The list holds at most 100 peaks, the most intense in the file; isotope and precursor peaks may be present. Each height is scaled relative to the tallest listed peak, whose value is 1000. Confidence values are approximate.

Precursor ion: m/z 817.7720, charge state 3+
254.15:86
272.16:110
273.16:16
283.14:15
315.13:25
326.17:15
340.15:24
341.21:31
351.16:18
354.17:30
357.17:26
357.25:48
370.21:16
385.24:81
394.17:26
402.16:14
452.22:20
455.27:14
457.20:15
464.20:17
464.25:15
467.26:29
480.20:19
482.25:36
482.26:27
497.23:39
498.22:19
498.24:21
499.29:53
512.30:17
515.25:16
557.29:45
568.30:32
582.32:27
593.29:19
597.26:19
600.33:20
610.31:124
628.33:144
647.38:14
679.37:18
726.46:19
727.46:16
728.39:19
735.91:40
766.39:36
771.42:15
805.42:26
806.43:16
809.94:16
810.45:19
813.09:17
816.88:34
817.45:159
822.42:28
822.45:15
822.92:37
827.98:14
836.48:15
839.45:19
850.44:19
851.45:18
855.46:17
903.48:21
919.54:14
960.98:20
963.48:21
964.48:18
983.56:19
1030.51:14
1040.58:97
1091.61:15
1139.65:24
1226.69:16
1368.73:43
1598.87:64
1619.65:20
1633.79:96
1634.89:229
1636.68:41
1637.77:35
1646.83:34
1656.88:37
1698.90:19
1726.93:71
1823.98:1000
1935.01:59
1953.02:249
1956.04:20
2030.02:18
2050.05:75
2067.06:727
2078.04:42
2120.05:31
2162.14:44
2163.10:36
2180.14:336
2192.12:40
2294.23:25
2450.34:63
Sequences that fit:
* ASIINEPQGAIMSVGAGEQRPVVK (almost certain)
PTMs: none | Molecular formula: C105H179N31O34S | Monoisotopic mass: 2450.2951 Da | Bonds covered: 14 of 23 | From protein: Acetyltransferase component of pyruvate dehydrogenase complex (CCNA_01803, A0A0H3C893) | Position in protein: 360-383 | Species: Caulobacter vibrioides | Precursor neutral mass: 2450.294 Da | Order taken from the database: A1-I3, A16-E18, Q19-K24
Peak identities: b(3)-18 = 254.15 | b(3) = 272.16 | internal GEQ = 315.13 | internal PQGA = 354.17 | internal INE = 357.17 | a(4) = 357.25 | internal QGAI = 370.21 | b(4) = 385.24 | internal PQGAI = 467.26 | b(5)-17 = 482.26 | b(5) = 499.29 | a(6) = 600.33 | b(6)-18 = 610.31 | b(6) = 628.33 | y(13)^2 = 679.37 | y(6) = 726.46 | y(6) iso1 = 727.46 | y(14)^2 = 735.91 | y(15)^2 = 771.42 | y(17)-17^2 = 855.46 | y(18)-18^2 = 903.48 | b(10)-18 = 963.48 | b(10)-18 iso1 = 964.48 | y(9) = 983.56 | y(10) = 1040.58 | y(11) = 1139.65 | y(12) = 1226.69 | y(16) = 1598.87 | y(17) = 1726.93 | y(18) = 1823.98 | y(19)-18 = 1935.01 | y(19) = 1953.02 | y(20)-17 = 2050.05 | y(20) = 2067.06 | y(21)-18 = 2162.14 | y(21)-17 = 2163.10 | y(21) = 2180.14

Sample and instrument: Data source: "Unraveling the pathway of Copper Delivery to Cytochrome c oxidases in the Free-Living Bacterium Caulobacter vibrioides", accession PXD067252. The sample is from Caulobacter vibrioides NA1000. Recorded for this sample: strain: NA1000; material: whole cells. Digested with trypsin. For these measurements the instrument was timsTOF Pro.